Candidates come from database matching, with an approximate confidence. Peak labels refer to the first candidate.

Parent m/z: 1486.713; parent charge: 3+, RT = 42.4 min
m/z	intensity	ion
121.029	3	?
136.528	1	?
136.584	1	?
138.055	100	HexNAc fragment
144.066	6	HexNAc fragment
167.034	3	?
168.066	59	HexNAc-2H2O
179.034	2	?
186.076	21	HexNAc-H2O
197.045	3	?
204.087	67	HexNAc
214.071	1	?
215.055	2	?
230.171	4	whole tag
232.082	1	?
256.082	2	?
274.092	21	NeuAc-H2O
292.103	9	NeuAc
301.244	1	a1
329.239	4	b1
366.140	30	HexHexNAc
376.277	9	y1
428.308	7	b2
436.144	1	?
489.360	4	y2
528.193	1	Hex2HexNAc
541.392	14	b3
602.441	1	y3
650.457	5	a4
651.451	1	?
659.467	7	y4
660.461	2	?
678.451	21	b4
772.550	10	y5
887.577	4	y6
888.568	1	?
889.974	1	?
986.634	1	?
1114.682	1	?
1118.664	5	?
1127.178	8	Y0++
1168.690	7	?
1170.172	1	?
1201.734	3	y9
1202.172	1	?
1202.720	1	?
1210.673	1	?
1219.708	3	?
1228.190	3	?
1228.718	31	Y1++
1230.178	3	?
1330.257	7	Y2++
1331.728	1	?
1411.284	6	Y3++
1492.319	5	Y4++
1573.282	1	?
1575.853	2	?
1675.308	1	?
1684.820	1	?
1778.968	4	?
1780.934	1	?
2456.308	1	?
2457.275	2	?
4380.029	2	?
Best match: [TMT6plex]-VVLHPN[Glycan:HexNAc4Hex5NeuAc2]YSQVDIGLIK[TMT6plex]
Estimated probability: 0.90
Lower-ranked matches: -
PTMs: a TMT 6/10/11-plex tag on the N-terminus, an N-glycan of composition HexNAc4Hex5NeuAc2 on N6 and a TMT 6/10/11-plex tag on K16 | Formula: C183[13C]8H311N29[15N]2O88 | Intensity explained: 87% | Bonds covered: 11 of 15 | Source protein: Haptoglobin (HP, P00738) | Location: 236-251 | Taxon: Homo sapiens | Neutral mass: 4457.117 Da | Order not fixed by the main ion series: P5-Y7, S8-V10

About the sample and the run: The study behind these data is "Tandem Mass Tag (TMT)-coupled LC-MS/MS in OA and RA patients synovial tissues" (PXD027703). The sample originates from Homo sapiens. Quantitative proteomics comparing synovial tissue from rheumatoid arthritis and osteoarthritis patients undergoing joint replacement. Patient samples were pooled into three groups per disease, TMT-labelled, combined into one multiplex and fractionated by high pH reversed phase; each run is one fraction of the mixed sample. Recorded for this sample: run type: fraction series; material: synovial tissue; mixed groups: rheumatoid arthritis pools and osteoarthritis pools; extract: high pH reversed-phase peptide fraction. Proteolysis was carried out with trypsin. Fragmentation: HCD; instrument: Q Exactive.